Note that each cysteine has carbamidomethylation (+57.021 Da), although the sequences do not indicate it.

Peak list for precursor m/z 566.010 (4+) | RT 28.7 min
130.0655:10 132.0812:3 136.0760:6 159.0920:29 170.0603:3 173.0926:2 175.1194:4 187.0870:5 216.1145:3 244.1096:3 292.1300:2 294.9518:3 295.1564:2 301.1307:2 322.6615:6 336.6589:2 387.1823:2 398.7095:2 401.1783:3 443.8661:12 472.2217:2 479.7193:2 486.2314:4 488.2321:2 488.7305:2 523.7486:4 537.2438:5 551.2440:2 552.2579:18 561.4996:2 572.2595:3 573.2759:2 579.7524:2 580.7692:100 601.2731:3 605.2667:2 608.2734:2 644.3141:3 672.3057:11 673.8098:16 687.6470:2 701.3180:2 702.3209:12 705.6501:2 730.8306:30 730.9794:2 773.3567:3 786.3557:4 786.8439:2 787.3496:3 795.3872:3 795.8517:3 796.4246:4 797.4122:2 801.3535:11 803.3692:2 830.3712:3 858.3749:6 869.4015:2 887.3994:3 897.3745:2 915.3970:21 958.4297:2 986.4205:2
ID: AEREWEGGWGGAQEEERER
Estimated confidence: good
Alternative assignments: none found
Mods: none
Formula: C94H137N31O35
Monoisotopic mass: 2259.9893 Da
Backbone bonds with an ion: 12 of 18
Protein: C-type lectin domain family 11 member A (CLEC11A, Q9Y240)
Neutral mass: 2260.011 Da
Order not shown by the fragments: A1-E2, R3-E4, Q13-E15, E16-E18
Fragment matches:
m/z 159.0920: imm. W
m/z 173.0926: a2
m/z 175.1194: y1
m/z 216.1145: internal-GW-CO
m/z 244.1096: internal-GW
m/z 295.1564: y4(2+)
m/z 301.1307: internal-GGW
m/z 336.6589: b5(2+)
m/z 401.1783: b6(2+)
m/z 479.7193: y7-NH3(2+)
m/z 486.2314: b4
m/z 488.2321: y7(2+)
m/z 488.7305: y7(2+) isotope
m/z 523.7486: y8(2+)
m/z 551.2440: b9(2+)
m/z 552.2579: y9(2+)
m/z 561.4996: prec-H2O(4+)
m/z 572.2595: y10-NH3(2+)
m/z 579.7524: b10(2+)
m/z 580.7692: y10(2+)
m/z 601.2731: internal-EREW
m/z 644.3141: a5
m/z 672.3057: b5
m/z 673.8098: y11(2+)
m/z 687.6470: y17(3+)
m/z 701.3180: y5-NH3
m/z 702.3209: y12(2+)
m/z 730.8306: y13(2+)
m/z 773.3567: a6
m/z 786.8439: y14-NH3(2+)
m/z 787.3496: y14-NH3(2+) isotope
m/z 801.3535: b6
m/z 830.3712: y6-NH3
m/z 858.3749: b7
m/z 887.3994: a8
m/z 915.3970: b8
m/z 958.4297: y7-NH3

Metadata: The material is from Homo sapiens. Note that fragmentation was by HCD.